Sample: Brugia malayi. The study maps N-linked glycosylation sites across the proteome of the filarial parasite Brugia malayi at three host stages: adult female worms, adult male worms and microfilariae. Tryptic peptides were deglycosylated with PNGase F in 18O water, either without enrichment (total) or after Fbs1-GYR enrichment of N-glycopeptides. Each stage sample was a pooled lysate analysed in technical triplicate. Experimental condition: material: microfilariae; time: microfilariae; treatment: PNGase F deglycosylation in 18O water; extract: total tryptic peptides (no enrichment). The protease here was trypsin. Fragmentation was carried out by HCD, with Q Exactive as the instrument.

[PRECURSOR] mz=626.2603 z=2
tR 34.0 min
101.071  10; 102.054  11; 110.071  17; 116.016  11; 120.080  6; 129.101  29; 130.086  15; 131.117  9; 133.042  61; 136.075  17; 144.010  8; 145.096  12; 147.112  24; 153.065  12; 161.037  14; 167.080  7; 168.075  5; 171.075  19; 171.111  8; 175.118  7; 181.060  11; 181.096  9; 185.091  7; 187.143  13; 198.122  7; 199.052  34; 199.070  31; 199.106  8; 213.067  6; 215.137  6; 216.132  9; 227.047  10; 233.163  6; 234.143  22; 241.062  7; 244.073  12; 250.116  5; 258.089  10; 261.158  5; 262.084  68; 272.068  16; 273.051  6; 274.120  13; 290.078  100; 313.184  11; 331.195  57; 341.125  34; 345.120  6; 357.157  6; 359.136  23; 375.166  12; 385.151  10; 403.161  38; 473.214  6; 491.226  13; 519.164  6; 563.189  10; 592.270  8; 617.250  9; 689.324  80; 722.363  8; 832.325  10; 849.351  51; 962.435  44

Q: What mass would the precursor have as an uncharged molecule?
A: Neutral mass: 1250.506 Da; formula: (m/z − 1.00728) × 2.

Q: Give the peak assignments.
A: y1 +K at 147.112, y2 +S at 234.143, y3 +P at 331.195, y4 +C(+57.02) at 491.226, y5 +T at 592.270, y6 +P at 689.324, y7 +C(+57.02) at 849.351, y8 +I at 962.435, b2 +C(+57.02)E at 290.078, b3 +I at 403.161, b4 +C(+57.02) at 563.189, y1-H2O at 129.101, y1-NH3 at 130.086, y2-H2O at 216.132, y3-H2O at 313.184, y4-H2O at 473.214, y7-NH3 at 832.325, b2-H2O at 272.068, b3-H2O at 385.151, a1 at 133.042, a2 at 262.084, a3 at 375.166, prec-H2O++ at 617.250, int(PS-H2O) at 167.080, int(PT-CO) at 171.111, int(PT-H2O) at 181.096, int(PS) at 185.091, int(PT) at 199.106, int(C(+57.02)P) at 258.089, int(IC(+57.02)) at 274.120, int(C(+57.02)PT-H2O) at 341.125, int(C(+57.02)PS) at 345.120, int(C(+57.02)PT) at 359.136, int(C(+57.02)PTC(+57.02)) at 519.164, imm E at 102.054

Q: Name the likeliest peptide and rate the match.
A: C(+57.02)EIC(+57.02)PTC(+57.02)PSK (firm)

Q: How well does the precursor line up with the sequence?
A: Taking 626.2620 as the calculated m/z, the error equals -2.6 ppm.

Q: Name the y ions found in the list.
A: y1, y2, y3, y4, y5, y6, y7 and y8.

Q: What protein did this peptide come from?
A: Integrin beta (bma-pat-3, A0A0K0JT35), residues 651 to 660.

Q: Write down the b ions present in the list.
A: b2, b3 and b4.